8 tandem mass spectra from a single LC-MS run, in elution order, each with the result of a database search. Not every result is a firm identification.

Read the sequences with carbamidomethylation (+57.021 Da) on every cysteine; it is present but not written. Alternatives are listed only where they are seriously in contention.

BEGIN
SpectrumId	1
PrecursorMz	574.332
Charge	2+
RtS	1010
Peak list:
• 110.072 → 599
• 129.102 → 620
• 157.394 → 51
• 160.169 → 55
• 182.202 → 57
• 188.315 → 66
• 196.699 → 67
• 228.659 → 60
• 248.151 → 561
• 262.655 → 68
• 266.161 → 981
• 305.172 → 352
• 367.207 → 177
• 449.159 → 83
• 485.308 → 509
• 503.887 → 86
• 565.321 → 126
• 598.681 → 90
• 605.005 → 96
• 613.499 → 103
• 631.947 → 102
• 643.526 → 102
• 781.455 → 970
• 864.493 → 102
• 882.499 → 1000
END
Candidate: HKTPAQPQLK
Reliability: probable, 90%
Annotation: 110.072 is Imm-H, 129.102 is y1-H2O, 248.151 is b2-H2O, 266.161 is b2, 367.207 is b3, 485.308 is y4, 565.321 is precursor-H2O++, 781.455 is y7, 864.493 is y8-H2O, 882.499 is y8

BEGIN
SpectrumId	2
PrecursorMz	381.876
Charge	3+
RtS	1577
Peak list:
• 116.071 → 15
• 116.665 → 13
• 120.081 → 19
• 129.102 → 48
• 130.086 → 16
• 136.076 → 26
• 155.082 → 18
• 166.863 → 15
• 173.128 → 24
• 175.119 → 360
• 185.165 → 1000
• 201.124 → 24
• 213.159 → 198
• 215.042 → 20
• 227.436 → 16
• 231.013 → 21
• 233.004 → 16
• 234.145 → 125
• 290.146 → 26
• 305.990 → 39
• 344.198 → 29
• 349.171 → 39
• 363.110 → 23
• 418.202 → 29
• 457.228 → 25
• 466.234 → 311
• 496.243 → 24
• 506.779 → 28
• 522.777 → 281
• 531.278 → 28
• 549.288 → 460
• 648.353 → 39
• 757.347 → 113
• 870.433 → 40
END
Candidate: VLEDRLQDR
Reliability: secure, 99%
Annotation: 175.119 is y1, 185.165 is a2, 213.159 is b2, 290.146 is y2, 344.198 is y5++, 418.202 is y3, 457.228 is b4, 466.234 is y7++, 522.777 is y8++

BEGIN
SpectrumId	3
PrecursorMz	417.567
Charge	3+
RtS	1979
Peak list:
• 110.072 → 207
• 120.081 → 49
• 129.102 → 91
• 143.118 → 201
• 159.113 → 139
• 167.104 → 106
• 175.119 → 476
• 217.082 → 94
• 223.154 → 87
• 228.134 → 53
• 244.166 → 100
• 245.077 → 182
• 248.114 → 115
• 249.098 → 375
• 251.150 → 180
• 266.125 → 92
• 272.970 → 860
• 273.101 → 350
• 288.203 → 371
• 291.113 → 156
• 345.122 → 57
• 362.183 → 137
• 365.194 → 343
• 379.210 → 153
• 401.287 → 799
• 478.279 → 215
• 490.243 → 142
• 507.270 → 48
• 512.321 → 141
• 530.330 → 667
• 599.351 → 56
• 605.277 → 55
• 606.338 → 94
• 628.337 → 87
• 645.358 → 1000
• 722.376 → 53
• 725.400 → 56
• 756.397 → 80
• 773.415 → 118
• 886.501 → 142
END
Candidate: VQHLQN[+0.9840]ELIR
Reliability: secure, 99%
Annotation: 110.072 is Imm-H, 175.119 is y1, 217.082 is N[+0.9840]E-CO internal, 223.154 is HL-CO internal, 228.134 is b2, 245.077 is N[+0.9840]E internal, 251.150 is HL internal, 266.125 is QH internal, 288.203 is y2, 365.194 is b3, 379.210 is QHL internal, 401.287 is y3, 478.279 is b4, 507.270 is QHLQ internal, 512.321 is y4-H2O, 530.330 is y4, 606.338 is b5, 645.358 is y5, 756.397 is y6-NH3, 773.415 is y6, 886.501 is y7

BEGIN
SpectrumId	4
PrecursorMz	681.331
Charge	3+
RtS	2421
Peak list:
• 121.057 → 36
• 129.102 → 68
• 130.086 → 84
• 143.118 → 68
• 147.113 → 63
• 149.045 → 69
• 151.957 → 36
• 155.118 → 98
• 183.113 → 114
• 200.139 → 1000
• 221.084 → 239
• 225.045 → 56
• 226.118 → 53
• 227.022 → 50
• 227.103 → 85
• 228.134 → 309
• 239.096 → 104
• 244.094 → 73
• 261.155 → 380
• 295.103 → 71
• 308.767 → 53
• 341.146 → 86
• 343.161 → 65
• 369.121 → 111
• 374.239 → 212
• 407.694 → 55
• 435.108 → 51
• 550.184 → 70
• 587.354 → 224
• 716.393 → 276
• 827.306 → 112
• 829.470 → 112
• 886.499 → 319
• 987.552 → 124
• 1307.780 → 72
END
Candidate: NLPENENNETGLENVINK via the M+1 peak
Reliability: uncertain, 60%
Other candidates: NLPENEN[+0.9840]NETGLENVINK (outside chance, 10%); NLPEN[+0.9840]ENNETGLENVINK (outside chance, 10%); NLPENENN[+0.9840]ETGLENVINK (outside chance, 5%)
Annotation (best match): 129.102 is y1-H2O, 130.086 is y1-NH3, 147.113 is y1, 200.139 is a2, 227.103 is PE internal, 228.134 is b2, 244.094 is EN internal, 261.155 is y2, 341.146 is PEN internal, 343.161 is ENV internal, 374.239 is y3, 587.354 is y5, 716.393 is y6, 829.470 is y7, 886.499 is y8, 987.552 is y9

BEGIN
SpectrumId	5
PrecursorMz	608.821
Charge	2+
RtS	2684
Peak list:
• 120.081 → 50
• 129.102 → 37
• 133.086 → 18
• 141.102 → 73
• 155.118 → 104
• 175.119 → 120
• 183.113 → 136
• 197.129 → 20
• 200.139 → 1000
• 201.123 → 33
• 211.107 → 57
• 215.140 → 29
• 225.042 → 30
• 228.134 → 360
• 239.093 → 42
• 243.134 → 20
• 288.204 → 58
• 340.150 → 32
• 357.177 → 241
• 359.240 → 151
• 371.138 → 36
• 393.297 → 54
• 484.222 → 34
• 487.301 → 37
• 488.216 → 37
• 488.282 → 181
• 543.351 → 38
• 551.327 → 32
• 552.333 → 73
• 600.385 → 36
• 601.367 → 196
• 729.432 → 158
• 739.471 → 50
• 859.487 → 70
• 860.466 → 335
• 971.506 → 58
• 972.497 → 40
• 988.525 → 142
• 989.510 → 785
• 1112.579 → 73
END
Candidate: NIEMQLQ[+0.9840]AIR
Reliability: probable, 95%
Annotation: 175.119 is y1, 200.139 is a2, 211.107 is b2-NH3, 215.140 is IE-CO internal, 228.134 is b2, 243.134 is IE internal, 288.204 is y2, 340.150 is b3-NH3, 357.177 is b3, 359.240 is y3, 488.216 is b4, 488.282 is y4, 601.367 is y5, 729.432 is y6, 860.466 is y7, 971.506 is y8-H2O, 989.510 is y8

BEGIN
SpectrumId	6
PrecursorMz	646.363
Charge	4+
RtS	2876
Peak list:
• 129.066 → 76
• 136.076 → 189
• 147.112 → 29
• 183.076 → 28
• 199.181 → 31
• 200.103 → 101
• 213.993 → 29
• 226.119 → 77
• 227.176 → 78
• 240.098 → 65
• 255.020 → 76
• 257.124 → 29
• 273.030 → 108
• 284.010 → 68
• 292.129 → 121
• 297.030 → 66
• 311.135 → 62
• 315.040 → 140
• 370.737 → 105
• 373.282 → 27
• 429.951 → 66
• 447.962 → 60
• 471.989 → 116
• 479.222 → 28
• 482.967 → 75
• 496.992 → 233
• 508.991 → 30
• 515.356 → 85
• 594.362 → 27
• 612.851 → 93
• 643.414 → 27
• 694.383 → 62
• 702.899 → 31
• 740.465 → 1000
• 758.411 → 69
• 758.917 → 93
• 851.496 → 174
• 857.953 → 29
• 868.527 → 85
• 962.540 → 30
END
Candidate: NDREKELLLLYQAQQPQAALLK
Reliability: probable, 90%
Annotation: 136.076 is Imm-Y, 147.112 is y1, 199.181 is LL-CO internal, 200.103 is QA internal, 226.119 is QP internal, 227.176 is LL internal, 257.124 is QQ internal, 292.129 is YQ internal, 370.737 is y7++, 373.282 is y3, 515.356 is y5, 594.362 is PQAALL internal, 612.851 is b10++, 643.414 is y6, 694.383 is b11++, 740.465 is y7, 758.411 is b12++, 758.917 is b12++ isotope, 851.496 is y8-NH3, 857.953 is b14++, 868.527 is y8

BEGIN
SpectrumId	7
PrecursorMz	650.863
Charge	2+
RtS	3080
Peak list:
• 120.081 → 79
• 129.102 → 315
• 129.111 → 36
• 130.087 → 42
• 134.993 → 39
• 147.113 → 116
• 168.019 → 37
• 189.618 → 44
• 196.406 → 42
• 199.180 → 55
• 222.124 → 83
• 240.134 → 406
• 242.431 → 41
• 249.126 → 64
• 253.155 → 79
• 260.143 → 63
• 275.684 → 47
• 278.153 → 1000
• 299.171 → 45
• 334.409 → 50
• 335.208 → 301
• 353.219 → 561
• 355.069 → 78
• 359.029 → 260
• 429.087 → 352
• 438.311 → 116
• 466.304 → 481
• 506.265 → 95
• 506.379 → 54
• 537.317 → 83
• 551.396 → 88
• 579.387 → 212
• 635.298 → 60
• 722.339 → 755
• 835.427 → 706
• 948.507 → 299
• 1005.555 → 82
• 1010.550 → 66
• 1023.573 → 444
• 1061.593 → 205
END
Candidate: [-17.0265]-QKLLLSELDMK
Reliability: secure, 99%
Annotation: 129.102 is y1-H2O, 130.087 is y1-NH3, 147.113 is y1, 222.124 is b2-H2O, 240.134 is b2, 260.143 is y2-H2O, 278.153 is y2, 335.208 is b3-H2O, 353.219 is b3, 438.311 is a4, 466.304 is b4, 506.265 is y4, 551.396 is a5, 579.387 is b5, 722.339 is y6, 835.427 is y7, 948.507 is y8, 1005.555 is b9-H2O, 1023.573 is b9, 1061.593 is y9

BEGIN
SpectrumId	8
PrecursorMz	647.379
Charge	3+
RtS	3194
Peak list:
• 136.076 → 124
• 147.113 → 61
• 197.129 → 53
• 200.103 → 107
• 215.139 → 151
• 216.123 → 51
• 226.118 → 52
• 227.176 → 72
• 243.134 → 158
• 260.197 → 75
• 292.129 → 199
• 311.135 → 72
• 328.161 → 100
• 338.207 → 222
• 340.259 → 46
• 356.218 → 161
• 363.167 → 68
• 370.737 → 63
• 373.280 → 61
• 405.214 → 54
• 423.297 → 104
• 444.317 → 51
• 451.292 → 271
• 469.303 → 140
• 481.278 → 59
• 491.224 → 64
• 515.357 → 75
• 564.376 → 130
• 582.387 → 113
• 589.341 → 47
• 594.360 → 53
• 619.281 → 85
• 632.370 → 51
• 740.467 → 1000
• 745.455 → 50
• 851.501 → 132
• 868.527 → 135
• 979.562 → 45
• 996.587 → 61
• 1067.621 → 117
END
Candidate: ELLLLYQAQQPQAALLK
Reliability: secure, 99%
Annotation: 136.076 is Imm-Y, 147.113 is y1, 200.103 is QA internal, 215.139 is a2, 226.118 is QP internal, 227.176 is LL internal, 243.134 is b2, 260.197 is y2, 292.129 is YQ internal, 328.161 is QAQ internal, 338.207 is b3-H2O, 340.259 is LLL internal, 356.218 is b3, 363.167 is YQA internal, 370.737 is y7++, 373.280 is y3, 405.214 is LYQ internal, 444.317 is y4, 451.292 is b4-H2O, 469.303 is b4, 481.278 is PQAAL internal, 491.224 is YQAQ internal, 515.357 is y5, 564.376 is b5-H2O, 582.387 is b5, 594.360 is PQAALL internal, 740.467 is y7, 745.455 is b6, 851.501 is y8-NH3, 868.527 is y8, 979.562 is y9-NH3, 996.587 is y9, 1067.621 is y10

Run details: Species: Homo sapiens. Peptides were generated by digestion with trypsin. The technique used to fragment the peptides was HCD.